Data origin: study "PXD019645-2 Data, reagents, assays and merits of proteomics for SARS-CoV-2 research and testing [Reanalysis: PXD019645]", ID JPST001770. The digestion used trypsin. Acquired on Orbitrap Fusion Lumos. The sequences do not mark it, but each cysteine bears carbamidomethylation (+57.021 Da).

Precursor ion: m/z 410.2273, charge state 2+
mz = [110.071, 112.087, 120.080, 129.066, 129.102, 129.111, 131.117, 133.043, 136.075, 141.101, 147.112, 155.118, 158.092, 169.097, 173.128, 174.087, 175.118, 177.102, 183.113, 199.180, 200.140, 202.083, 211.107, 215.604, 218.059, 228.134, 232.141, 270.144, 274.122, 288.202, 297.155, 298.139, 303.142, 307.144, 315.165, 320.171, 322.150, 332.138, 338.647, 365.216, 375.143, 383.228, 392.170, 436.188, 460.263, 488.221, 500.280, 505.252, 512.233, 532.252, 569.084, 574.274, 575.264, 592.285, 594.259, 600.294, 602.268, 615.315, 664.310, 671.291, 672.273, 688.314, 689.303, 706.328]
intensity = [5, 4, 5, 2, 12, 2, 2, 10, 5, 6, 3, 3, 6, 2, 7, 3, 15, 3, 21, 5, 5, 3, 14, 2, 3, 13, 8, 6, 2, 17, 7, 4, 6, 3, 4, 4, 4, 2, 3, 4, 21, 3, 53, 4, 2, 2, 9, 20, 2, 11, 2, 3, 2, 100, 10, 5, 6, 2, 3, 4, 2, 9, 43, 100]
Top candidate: KVSWSGR (very likely, 85%)
Modifications: none
Calculated monoisotopic mass: 818.4399 Da
Error: +0.2 ppm
Bonds covered: 4 of 6
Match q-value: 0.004
Residues the ladder does not order: K1-V2, W4-S5
Fragment matches: 175.118 is y1 | 232.141 is y2 | 505.252 is y4 | 592.285 is y5 | 158.092 is y1-NH3 | 488.221 is y4-NH3 | 574.274 is y5-H2O | 575.264 is y5-NH3 | 112.087 is immonium R-NH3